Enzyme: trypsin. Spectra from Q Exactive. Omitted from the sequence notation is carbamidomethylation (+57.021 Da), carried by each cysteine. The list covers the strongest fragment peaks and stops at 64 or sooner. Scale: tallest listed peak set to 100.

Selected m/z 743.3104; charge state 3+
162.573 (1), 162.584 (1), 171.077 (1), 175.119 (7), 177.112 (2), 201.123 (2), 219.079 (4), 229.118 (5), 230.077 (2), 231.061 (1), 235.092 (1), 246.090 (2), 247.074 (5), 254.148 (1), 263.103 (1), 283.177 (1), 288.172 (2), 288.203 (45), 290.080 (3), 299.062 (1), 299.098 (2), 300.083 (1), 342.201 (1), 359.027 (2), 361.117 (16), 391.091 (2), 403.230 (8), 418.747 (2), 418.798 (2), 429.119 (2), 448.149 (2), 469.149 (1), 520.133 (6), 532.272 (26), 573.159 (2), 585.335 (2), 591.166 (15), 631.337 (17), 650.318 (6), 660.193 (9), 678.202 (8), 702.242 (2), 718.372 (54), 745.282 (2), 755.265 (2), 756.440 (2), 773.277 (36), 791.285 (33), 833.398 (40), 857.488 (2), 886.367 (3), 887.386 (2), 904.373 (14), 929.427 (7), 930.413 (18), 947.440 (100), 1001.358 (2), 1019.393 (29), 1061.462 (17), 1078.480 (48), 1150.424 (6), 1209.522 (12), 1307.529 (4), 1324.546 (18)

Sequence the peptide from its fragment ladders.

Charge 3+ and m/z 743.3104 put the neutral mass of the precursor at 2226.909 Da.

Here is the y series, read from the C-terminus and starting from water plus a proton (19.018):
y1 175.119: +156.101 = R
y2 288.203: +113.084 = L/I
y3 403.230: +115.027 = D
y4 532.272: +129.042 = E
y5 631.337: +99.065 = V
y6 718.372: +87.035 = S
y7 833.398: +115.026 = D
y8 947.440: +114.042 = N
y9 1078.480: +131.040 = M
y10 1209.522: +131.042 = M
y11 1324.546: +115.024 = D
Difference between MH+ and the last y ion: 903.37 = a stretch that the mass alone does not identify

b series, N-terminal residue first, counted from a proton (1.007):
b2 231.061: +230.054 = a gap consistent with D + D
b3 391.091: +160.030 = C(+57.02)
b4 520.133: +129.042 = E
b5 591.166: +71.033 = A
b6 678.202: +87.036 = S
b7 791.285: +113.083 = L/I
b8 904.373: +113.088 = L/I
b9 1019.393: +115.020 = D

Result: [gap 230.054]CEASLLDMMNDSVEDLR, incomplete where a mass is shown. Each L may be isoleucine.

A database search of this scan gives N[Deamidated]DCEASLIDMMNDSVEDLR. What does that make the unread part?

- N[Deamidated]D: calculated 230.054, observed 230.054
Total: 2226.908 Da calculated, 2226.909 Da from the precursor.

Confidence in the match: 99%
Identified fragments: [(947.44, "y8+"), (718.37, "y6+"), (1078.48, "y9+"), (288.20, "y2+"), (833.40, "y7+"), (773.28, "b7-H2O+"), (791.29, "b7+"), (1019.39, "b9+"), (532.27, "y4+"), (930.41, "y8-NH3+"), (1324.55, "y11+"), (1061.46, "y9-NH3+"), (631.34, "y5+"), (361.12, "internal CEA"), (591.17, "b5+"), (904.37, "b8+"), (1209.52, "y10+"), (660.19, "b6-H2O+"), (678.20, "b6+"), (403.23, "y3+"), (929.43, "y8-H2O+"), (175.12, "y1+"), (520.13, "b4+"), (229.12, "internal ID"), (247.07, "internal DM"), (219.08, "internal DM-CO"), (1307.53, "y11-NH3+"), (886.37, "b8-H2O+"), (290.08, "internal CE"), (246.09, "internal MN"), (391.09, "b3+"), (448.15, "internal CEAS"), (230.08, "internal ND"), (201.12, "internal SL"), (573.16, "b5-H2O+"), (342.20, "internal LID"), (231.06, "b2+")]